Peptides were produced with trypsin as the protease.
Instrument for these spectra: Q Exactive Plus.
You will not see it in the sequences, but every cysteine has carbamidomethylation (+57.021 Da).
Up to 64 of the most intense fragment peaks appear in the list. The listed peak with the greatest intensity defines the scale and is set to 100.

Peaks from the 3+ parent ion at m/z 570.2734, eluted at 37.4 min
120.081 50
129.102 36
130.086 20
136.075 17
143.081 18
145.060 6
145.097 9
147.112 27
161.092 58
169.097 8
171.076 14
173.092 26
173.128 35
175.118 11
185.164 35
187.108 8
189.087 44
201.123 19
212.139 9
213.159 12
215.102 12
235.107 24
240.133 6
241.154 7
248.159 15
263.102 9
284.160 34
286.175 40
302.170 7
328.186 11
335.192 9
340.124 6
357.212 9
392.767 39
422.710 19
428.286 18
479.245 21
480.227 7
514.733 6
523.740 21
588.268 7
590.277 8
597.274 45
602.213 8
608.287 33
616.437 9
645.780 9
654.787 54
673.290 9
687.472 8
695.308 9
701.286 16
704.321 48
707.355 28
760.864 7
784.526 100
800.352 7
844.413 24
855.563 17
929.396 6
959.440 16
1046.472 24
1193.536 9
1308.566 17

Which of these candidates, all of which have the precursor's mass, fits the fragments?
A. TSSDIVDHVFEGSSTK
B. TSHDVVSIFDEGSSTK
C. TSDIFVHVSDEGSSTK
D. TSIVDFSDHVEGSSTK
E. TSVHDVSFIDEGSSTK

Answer: D
Ion types: b and y; matched: 7 for A, 7 for B, 9 for C, 20 for D and 7 for E.

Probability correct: 99%
Labelled peaks:
Imm-F 120.081
y1-H2O 129.102
y1-NH3 130.086
GS internal 145.060
y1 147.112
a2 161.092
b2-H2O 171.076
SI-CO internal 173.128
IV-CO internal 185.164
VD-CO internal 187.108
b2 189.087
SI internal 201.123
IV internal 213.159
VD internal 215.102
FS internal 235.107
y2 248.159
DF internal 263.102
b3-H2O 284.160
b3 302.170
IVD internal 328.186
y3 335.192
SDH internal 340.124
y8^2+ 422.710
y5 479.245
y9^2+ 480.227
y10-H2O^2+ 514.733
y10^2+ 523.740
y11-H2O^2+ 588.268
y6-H2O 590.277
y11^2+ 597.274
y6 608.287
y12-H2O^2+ 645.780
y12^2+ 654.787
y13^2+ 704.321
y7 707.355
y14^2+ 760.864
y8 844.413
y9 959.440
y10 1046.472
y11 1193.536
y12 1308.566